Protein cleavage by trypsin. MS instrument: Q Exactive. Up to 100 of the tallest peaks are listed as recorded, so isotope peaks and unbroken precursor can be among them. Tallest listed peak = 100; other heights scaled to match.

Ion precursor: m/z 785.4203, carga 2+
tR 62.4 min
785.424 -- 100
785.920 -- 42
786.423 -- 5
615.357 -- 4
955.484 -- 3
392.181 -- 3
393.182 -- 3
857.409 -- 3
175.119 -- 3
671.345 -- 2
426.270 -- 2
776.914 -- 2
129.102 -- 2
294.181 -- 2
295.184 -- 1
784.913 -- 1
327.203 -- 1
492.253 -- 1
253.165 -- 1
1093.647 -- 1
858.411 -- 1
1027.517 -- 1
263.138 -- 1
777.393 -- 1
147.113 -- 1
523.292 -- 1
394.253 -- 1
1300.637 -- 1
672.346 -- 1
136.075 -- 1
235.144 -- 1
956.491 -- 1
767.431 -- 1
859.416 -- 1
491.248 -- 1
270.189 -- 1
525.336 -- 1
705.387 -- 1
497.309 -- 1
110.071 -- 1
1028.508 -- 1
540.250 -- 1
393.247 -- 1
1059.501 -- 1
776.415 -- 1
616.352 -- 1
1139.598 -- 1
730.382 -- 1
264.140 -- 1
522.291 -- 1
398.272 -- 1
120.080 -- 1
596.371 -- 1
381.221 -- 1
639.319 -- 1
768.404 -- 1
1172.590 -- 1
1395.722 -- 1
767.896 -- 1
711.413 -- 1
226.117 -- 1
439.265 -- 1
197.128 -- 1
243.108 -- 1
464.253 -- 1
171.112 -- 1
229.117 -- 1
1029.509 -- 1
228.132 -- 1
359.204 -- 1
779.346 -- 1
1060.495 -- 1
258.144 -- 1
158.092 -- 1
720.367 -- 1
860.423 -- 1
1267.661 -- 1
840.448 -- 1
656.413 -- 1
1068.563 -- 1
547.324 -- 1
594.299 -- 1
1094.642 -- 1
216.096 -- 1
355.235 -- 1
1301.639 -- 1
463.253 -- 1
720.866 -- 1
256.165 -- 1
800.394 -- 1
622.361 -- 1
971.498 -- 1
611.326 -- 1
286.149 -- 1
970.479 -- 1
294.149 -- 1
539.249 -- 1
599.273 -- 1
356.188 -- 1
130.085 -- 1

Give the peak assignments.
158.092,y1-NH3
175.119,y1
253.165,b2-NH3
270.189,b2
286.149,y2-NH3
381.221,b3-NH3
615.357,y5
711.413,b6
720.367,y12-NH3++
720.866,y12-NH3++ 13C
730.382,y6
776.415,prec-H2O++
776.914,prec-NH3++
785.424,prec++
785.920,prec++ 13C
786.423,prec++ 13C2
840.448,b7
955.484,b8
956.491,b8 13C
1059.501,y9
1068.563,b9
1139.598,b10
1172.590,y10
1267.661,b11
1300.637,y11
1301.639,y11 13C
1395.722,b12

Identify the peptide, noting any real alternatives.
- LRQLAEEDLAQQR (very strong, 99%)
Likely co-fragmented peptide: ADLNQGIGEPQSPSR (2+), giving y3 359.204, b6 599.273, y6 671.345, y8 857.409, y10 1027.517